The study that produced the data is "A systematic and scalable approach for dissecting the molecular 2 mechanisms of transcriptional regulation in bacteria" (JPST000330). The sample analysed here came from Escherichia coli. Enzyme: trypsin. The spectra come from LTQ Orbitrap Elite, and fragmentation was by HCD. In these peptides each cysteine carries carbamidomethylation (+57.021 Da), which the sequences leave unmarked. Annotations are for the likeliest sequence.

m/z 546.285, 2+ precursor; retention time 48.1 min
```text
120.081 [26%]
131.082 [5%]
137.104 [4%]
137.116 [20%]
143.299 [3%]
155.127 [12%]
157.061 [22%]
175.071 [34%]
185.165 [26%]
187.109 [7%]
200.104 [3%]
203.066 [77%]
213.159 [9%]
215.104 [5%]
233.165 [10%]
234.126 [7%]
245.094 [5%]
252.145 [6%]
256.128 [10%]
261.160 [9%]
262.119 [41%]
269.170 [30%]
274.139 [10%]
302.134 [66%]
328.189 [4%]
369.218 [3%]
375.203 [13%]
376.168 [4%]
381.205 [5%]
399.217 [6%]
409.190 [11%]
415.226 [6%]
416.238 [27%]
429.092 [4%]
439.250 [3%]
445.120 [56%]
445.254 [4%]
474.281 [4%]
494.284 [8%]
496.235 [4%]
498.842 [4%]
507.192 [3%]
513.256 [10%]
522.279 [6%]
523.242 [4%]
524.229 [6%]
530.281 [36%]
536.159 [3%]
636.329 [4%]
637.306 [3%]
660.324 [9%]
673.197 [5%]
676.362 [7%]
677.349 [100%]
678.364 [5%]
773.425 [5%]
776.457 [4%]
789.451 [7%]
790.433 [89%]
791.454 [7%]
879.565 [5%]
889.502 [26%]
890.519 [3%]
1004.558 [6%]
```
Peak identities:
mz,ion
155.127,y1 +K[+8.0142]
269.170,y2 +N
416.238,y3 +F
530.281,y4 +N
677.349,y5 +F
790.433,y6 +L
889.502,y7 +V
445.254,y7++
203.066,b2 +SD
302.134,b3 +V
137.116,y1-H2O
252.145,y2-NH3
513.256,y4-NH3
660.324,y5-NH3
175.071,a2
274.139,a3
185.165,internal-VL-CO
187.109,internal-DV-CO
213.159,internal-VL
215.104,internal-DV
233.165,internal-LF-CO
261.160,internal-LF
262.119,internal-FN
328.189,internal-DVL
375.203,internal-LFN
409.190,internal-FNF
120.081,imm(F)
Possible identities: {"SDVLFNFNK[+8.0142]": "99%"}
Mods: a heavy SILAC label on K9 | Chemical formula: C44[13C]6H74N10[15N]2O15 | Theoretical neutral mass: 1090.5539 Da | Share of listed intensity explained: 74% | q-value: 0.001 | Protein match: Outer membrane protein A (ompA, P0A911) | Observed mass: 1090.555 Da | Order taken from the database: S1-D2